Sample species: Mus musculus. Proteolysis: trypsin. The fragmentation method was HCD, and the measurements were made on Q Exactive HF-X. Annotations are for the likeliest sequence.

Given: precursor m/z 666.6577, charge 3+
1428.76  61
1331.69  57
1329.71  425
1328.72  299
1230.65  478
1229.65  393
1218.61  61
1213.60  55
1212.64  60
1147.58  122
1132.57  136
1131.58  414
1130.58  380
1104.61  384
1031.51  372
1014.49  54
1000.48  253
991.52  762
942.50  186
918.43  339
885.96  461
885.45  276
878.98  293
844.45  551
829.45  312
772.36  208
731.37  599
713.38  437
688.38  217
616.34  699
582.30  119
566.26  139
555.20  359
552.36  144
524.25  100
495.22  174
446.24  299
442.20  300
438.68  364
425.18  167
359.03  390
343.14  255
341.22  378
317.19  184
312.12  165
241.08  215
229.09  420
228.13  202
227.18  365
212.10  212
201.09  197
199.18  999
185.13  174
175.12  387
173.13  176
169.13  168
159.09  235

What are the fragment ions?
175.12 = y1; 241.08 = b2-NH3; 312.12 = b3-NH3; 317.19 = y3; 438.68 = b8-H2O(2+); 446.24 = y4; 495.22 = b9-H2O(2+); 555.20 = b5-H2O; 616.34 = y6; 713.38 = y13(2+); 731.37 = y7; 844.45 = y8; 991.52 = y9; 1104.61 = y10

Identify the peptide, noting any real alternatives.
QEAEDPSHLFLDGLEAAR [99%]

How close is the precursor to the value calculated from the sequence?
The computed m/z is 666.6570; the error is therefore +1.1 ppm.

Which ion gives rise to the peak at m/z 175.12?
That's y1 at m/z 175.12, in other words the last residue (R), charge 1+.

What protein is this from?
Zinc finger protein 462 (Zfp462, B1AWL5), residues 846 to 863.